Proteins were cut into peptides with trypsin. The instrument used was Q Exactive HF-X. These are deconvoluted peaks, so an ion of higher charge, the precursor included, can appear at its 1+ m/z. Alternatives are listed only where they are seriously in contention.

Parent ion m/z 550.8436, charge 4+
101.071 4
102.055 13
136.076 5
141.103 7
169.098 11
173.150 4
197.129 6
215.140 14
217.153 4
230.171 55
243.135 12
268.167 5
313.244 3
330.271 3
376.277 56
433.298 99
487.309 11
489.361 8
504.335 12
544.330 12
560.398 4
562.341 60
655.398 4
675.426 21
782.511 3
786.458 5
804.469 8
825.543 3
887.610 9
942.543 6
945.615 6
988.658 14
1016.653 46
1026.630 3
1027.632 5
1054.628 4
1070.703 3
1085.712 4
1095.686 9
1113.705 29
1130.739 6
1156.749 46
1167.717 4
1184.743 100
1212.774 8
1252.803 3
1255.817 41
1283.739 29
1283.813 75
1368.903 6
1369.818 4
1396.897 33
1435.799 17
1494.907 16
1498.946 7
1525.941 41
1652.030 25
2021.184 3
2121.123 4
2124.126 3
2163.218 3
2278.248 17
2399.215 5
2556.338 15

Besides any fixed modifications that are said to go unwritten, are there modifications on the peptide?
Yes: a TMT 6/10/11-plex tag on K3, a TMT 6/10/11-plex tag on K4 and a TMT 6/10/11-plex tag on K14.

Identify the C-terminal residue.
It is lysine (K).

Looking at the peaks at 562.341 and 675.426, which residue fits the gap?
The gap is 113.085, which matches leucine or isoleucine (L/I), residue mass 113.084.

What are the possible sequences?
ATK(tmt)K(tmt)EPAVLELEGK(tmt) - firm

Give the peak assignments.
b7 1184.74 | y2 433.30 | b8 1283.81 | y3 562.34 | y1 376.28 | tag ion 230.17 | b5 1016.65 | a7 1156.75 | b10 1525.94 | a8 1255.82 | b9 1396.90 | b6 1113.71 | y4 675.43 | internal-LE-CO 215.14 | a5 988.66 | Imm-E 102.06 | y8^2 544.33 | internal-LE 243.14 | internal-K(tmt)E 487.31 | internal-PA 169.10 | b4 887.61 | b6-H2O 1095.69 | y5 804.47 | internal-PA-CO 141.10 | a9 1368.90 | internal-TK(tmt)K(tmt)E 945.62 | internal-PAV 268.17 | y5-H2O 786.46 | b7-NH3 1167.72 | a6 1085.71 | y2^2 217.15 | internal-K(tmt)EPA 655.40

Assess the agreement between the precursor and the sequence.
Expected m/z 550.8435; deviation +0.3 ppm.